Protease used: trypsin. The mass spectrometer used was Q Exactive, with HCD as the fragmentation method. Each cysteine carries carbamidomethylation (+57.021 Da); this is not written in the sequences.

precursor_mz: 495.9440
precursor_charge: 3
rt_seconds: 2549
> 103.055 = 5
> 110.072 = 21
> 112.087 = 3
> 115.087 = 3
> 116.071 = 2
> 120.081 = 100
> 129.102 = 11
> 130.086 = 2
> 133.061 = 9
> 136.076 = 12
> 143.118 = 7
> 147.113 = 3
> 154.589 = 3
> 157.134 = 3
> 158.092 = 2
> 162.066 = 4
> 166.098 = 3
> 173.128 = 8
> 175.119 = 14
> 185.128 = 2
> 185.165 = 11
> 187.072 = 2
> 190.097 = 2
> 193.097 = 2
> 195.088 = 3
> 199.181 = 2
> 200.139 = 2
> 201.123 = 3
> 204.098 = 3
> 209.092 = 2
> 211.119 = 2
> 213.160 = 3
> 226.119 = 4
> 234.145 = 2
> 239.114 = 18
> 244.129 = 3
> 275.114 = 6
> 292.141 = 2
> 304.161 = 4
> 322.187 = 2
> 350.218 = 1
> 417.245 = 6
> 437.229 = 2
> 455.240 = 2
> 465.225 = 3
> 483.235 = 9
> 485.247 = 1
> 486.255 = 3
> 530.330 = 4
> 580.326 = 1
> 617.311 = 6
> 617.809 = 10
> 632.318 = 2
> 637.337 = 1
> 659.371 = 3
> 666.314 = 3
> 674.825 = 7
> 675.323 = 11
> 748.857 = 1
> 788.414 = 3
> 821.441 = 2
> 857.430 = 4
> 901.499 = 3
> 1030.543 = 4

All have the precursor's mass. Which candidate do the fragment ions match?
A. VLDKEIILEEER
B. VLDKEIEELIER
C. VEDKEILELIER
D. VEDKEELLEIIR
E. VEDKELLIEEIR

B = VLDKEIEELIER.

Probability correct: 99%
Identified fragments:
175.119: y1
304.161: y2
417.245: y3
530.330: y4
659.371: y5
788.414: y6
901.499: y7
1030.543: y8
637.337: y10²⁺
213.160: b2
158.092: y1-NH3
185.165: a2
112.087: Imm-R-NH3